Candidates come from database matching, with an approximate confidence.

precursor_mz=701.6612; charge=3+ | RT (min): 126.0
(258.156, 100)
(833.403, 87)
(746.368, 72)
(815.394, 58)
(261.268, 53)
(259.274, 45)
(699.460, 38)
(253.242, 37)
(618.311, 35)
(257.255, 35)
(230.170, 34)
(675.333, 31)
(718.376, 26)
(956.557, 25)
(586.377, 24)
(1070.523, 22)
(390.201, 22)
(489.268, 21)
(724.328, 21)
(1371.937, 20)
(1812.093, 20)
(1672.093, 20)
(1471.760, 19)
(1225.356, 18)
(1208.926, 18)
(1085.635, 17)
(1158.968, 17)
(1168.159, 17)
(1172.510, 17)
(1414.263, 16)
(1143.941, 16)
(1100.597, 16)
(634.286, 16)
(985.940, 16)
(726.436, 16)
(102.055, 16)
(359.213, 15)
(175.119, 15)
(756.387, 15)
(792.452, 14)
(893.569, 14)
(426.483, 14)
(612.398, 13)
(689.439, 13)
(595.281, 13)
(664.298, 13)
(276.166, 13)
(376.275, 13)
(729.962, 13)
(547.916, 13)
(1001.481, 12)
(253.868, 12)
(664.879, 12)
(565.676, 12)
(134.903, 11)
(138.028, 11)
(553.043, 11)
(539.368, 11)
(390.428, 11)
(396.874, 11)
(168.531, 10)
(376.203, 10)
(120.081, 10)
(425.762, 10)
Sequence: (tmt)-C(cam)VEGASVSSIC(cam)EFGDTR
Posterior probability: 0.99
Elemental formula: C83[13C]4H140N23[15N]O32S2
Error: +0.3 ppm
Share of listed intensity explained: 40%
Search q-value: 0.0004
From protein: Peptidase M24 domain-containing protein (MGAL_10B088931, A0A8B6DFV3)
Position in protein: 38-54
Precursor neutral mass: 2101.962 Da
Stretches of unproven order: V7-C11, F13-D15
Interpreted peaks:
m/z 175.119: y1
m/z 276.166: y2
m/z 595.281: y5
m/z 724.328: y6
m/z 390.201: b1
m/z 489.268: b2
m/z 618.311: b3
m/z 675.333: b4
m/z 746.368: b5
m/z 833.403: b6
m/z 258.156: y2-H2O
m/z 815.394: b6-H2O
m/z 718.376: a5
m/z 102.055: imm. E
m/z 120.081: imm. F
m/z 230.170: intact tag

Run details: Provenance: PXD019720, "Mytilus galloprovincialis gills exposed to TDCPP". The origin of the sample is Mytilus galloprovincialis. Sample conditions: run type: fraction series; material: gills; mixed conditions: control, solvent control (acetone) and TDCPP 10 µg/L at 7 and 28 days; extract: high pH reversed-phase peptide fraction; fraction: fraction 3. Protease for the digest: trypsin. Instrument used: LTQ Orbitrap Elite.